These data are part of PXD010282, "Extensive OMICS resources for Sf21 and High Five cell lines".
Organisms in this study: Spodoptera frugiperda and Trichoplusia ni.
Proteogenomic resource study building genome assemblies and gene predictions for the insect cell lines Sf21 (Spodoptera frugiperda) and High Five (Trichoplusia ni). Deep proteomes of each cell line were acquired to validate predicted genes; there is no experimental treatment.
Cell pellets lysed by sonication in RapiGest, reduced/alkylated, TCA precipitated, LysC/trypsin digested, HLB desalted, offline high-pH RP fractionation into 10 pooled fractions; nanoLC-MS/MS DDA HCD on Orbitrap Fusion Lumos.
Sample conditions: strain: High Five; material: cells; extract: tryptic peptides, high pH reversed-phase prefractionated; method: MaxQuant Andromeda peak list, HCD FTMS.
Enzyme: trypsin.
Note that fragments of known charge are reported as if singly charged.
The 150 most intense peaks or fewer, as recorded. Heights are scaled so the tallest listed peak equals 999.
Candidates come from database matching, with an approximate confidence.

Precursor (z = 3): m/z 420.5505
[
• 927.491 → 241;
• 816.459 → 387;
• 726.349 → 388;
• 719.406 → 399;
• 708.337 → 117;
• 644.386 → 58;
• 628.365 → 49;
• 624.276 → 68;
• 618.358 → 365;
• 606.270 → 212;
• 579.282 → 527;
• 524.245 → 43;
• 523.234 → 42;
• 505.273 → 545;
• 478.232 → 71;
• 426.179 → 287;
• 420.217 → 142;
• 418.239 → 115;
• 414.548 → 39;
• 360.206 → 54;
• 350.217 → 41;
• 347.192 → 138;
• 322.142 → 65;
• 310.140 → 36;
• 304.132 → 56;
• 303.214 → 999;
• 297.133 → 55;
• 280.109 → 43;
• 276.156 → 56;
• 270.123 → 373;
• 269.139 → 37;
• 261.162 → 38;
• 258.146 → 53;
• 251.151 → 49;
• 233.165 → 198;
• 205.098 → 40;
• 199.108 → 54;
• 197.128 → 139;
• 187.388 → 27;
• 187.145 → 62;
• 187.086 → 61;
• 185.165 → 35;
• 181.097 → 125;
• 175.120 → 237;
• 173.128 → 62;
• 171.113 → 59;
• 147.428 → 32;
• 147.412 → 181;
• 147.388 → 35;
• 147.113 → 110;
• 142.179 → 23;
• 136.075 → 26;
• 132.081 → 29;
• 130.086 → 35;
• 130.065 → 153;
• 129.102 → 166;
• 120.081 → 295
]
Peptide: QWEPTLSDKR
Chance of being right: 0.99
Modified residues: none | Theoretical neutral mass: 1258.6306 Da | Error: -0.7 ppm | Bonds covered: 7 of 9 | Protein's organism: Trichoplusia ni | Precursor neutral mass: 1258.630 Da
Interpreted peaks: y1 = 175.120, y2 = 303.214, y3 = 418.239, y4 = 505.273, y5 = 618.358, y6 = 719.406, y6^2 = 360.206, y7 = 816.459, y8-H2O = 927.491, b2-H2O = 297.133, b3-H2O = 426.179, b4-H2O = 523.234, b5-H2O = 624.276, prec-H2O^3 = 414.548, internal PT-CO = 171.113, internal PT-H2O = 181.097, internal PT = 199.108